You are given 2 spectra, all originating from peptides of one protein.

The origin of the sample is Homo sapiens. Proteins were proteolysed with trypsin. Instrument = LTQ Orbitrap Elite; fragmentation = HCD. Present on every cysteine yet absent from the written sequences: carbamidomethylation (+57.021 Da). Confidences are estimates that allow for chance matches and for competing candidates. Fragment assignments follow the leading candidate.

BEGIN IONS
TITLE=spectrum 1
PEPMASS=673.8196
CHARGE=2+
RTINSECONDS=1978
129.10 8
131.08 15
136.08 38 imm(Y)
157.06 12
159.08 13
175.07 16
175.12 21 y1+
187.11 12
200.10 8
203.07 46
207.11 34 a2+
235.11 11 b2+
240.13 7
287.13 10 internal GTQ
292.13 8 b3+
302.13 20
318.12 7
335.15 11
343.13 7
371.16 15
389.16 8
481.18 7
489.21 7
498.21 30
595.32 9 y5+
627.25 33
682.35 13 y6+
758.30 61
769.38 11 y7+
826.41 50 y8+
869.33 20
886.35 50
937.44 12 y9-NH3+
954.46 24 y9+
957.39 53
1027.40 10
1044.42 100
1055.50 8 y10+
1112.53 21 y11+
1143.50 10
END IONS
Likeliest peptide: AYGTQGSSGYSLR
How sure: secure

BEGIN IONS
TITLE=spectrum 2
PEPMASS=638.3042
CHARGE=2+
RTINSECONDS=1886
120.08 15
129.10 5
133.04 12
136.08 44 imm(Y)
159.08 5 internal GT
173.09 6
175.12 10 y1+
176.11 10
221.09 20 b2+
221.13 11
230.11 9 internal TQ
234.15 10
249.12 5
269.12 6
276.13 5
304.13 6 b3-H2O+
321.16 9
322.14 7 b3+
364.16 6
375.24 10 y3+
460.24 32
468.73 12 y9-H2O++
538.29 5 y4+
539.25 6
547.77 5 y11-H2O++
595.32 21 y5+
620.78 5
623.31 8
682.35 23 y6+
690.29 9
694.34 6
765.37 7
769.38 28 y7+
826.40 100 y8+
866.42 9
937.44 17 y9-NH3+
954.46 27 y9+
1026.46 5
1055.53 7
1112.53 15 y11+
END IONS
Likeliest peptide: YGTQGSSGYSLR
How sure: secure

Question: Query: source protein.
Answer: Plasma kallikrein (KLKB1, P03952).

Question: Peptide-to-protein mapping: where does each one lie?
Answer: AYGTQGSSGYSLR (361-373), YGTQGSSGYSLR (362-373).

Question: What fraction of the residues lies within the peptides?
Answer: 2% (13 of 638 residues).